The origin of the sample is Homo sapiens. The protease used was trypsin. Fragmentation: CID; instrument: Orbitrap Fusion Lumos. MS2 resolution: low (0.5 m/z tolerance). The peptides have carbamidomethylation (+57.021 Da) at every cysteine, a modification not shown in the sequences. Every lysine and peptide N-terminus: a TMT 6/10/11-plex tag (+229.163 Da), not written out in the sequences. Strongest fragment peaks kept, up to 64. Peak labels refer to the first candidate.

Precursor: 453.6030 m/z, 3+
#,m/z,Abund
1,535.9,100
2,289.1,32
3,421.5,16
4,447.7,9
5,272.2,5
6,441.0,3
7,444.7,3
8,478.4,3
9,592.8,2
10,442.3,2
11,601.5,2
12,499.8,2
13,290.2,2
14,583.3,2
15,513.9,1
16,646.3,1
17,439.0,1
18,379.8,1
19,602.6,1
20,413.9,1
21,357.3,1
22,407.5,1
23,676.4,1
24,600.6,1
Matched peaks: y2 at 289.1, b7²⁺ at 535.9, b8²⁺ at 592.8, y2-NH3 at 272.2, precursor-H2O³⁺ at 447.7
Peptide: RTIIIEDNR
Probability correct: 0.99
Other candidates: nothing close
Elemental formula: C55[13C]4H104N17[15N]O18
Monoisotopic mass: 1357.7881 Da
Precursor error: -0.6 ppm
Share of listed intensity explained: 76%
Bonds covered: 2 of 8
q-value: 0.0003
From protein: Mitochondrial import inner membrane translocase subunit Tim21 (TIMM21, Q9BVV7)
Species: Homo sapiens
Observed mass: 1357.787 Da